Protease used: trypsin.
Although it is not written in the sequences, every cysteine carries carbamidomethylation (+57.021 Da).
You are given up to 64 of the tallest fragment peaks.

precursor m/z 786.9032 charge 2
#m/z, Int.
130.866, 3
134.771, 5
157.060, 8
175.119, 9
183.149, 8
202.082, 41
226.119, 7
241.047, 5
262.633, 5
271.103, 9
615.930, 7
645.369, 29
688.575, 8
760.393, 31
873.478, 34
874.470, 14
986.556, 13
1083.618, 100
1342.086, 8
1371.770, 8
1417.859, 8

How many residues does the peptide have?
14 residues in total.

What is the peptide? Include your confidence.
1. SNSSNPILDQTLQR [99%]

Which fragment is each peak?
y9 1083.618, b2 202.082, y7 873.478, y6 760.393, y5 645.369, y8 986.556, b3-H2O 271.103, y1 175.119

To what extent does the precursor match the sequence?
Error +1.0 ppm vs. calculated m/z 786.9025.

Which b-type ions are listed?
b2.

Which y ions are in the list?
y1, y5, y6, y7, y8 and y9.

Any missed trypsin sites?
No, none.